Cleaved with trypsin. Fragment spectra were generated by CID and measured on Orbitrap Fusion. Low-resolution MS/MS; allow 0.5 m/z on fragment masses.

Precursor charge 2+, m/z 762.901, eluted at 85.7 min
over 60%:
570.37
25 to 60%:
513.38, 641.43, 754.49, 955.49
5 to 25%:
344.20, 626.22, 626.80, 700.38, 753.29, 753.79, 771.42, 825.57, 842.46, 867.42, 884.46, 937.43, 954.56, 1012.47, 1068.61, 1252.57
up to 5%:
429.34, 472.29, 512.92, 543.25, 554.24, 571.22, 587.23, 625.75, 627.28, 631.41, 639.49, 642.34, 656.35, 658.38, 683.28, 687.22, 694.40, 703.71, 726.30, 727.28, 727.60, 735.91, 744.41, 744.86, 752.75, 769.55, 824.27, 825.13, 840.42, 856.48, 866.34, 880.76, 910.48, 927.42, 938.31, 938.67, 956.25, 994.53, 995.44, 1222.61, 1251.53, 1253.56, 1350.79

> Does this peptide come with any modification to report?
Modifications to report: none.

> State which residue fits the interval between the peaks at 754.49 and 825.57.
A gap of 71.08 fits alanine (A), residue mass 71.04.

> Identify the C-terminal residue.
Arginine, R.

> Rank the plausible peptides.
IDDINEALAGPLQR, firm, 99%

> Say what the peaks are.
513.38	y4+
570.37	y5+
641.43	y6+
754.49	y7+
825.57	y8+
954.56	y9+
1068.61	y10+
344.20	b3+
700.38	b6+
771.42	b7+
884.46	b8+
955.49	b9+
1012.47	b10+
1350.79	b13+
554.24	b5-NH3+
683.28	b6-NH3+
753.29	b7-H2O+
867.42	b8-NH3+
994.53	b10-H2O+
995.44	b10-NH3+
429.34	a4+
927.42	a9+
642.34	y6+ 13C

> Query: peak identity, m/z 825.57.
It is y8+ at m/z 825.57: the last 8 residues (ALAGPLQR), charge 1+.

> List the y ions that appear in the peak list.
y4, y5, y6, y7, y8, y9 and y10.